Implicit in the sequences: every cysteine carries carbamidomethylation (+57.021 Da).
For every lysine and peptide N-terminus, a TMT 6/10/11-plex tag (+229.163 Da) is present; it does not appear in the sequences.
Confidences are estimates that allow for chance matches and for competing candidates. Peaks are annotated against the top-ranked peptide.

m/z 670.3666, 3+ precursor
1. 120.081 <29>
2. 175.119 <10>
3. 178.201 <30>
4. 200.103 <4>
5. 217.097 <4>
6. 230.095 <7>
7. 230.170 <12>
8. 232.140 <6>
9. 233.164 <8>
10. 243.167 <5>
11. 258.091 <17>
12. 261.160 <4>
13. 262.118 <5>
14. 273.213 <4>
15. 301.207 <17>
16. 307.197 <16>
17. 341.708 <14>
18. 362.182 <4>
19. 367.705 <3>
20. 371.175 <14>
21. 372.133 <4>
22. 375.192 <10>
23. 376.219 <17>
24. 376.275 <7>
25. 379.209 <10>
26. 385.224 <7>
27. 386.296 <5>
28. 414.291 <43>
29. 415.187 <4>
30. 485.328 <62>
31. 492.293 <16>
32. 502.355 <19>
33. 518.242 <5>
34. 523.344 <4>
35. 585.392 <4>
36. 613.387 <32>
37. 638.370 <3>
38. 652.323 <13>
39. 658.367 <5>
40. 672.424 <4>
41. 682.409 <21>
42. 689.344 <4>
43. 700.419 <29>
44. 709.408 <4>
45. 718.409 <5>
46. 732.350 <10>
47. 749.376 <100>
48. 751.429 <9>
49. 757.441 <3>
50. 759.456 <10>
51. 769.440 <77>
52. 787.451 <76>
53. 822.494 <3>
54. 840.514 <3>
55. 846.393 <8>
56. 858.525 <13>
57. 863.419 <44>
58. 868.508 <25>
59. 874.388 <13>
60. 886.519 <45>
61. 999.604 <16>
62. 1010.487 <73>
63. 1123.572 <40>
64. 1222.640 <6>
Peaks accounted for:
immonium F 120.081
y1 175.119
internal AQ 200.103
internal PC-CO 230.095
whole tag 230.170
y2 232.140
internal IF-CO 233.164
internal PC 258.091
internal IF 261.160
internal FN 262.118
a1 273.213
b1 301.207
y3-NH3 362.182
internal PCL 371.175
internal NPC 372.133
y6++ 375.192
y3 379.209
a2 386.296
b2 414.291
b3 485.328
y4 492.293
internal PCLF 518.242
a4 585.392
b4 613.387
y5 652.323
a5 672.424
b5-H2O 682.409
b5 700.419
y6-NH3 732.350
y6 749.376
a6 759.456
b6-H2O 769.440
b6 787.451
y7-NH3 846.393
a7 858.525
y7 863.419
b7-H2O 868.508
b7 886.519
b8 999.604
y8 1010.487
y9 1123.572
y10 1222.640
Putative peptide: AIAQSSVIFNPCLFGR
How sure: 0.99
Mods: only the fixed ones
Chemical formula: C88[13C]4H146N23[15N]O24S
Backbone bonds with an ion: 15 of 15
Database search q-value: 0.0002
Protein: Liver carboxylesterase 1 (Ces1, Q8VCC2)
Position in protein: 243-258
Organism: Mus musculus
Neutral mass: 2008.078 Da
Order taken from the database: none

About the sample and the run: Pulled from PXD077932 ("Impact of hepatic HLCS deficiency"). Species of origin: Mus musculus. The sample: run type: fraction series; material: liver; genotype: Hlcs floxed; time: 24 h fasted; tmt mix: eGFP-injected control and iCre-injected Hlcs liver knockout; fraction: 12. Peptides were generated by digestion with trypsin. For these measurements the instrument was Orbitrap Fusion Lumos and fragmentation was done by HCD.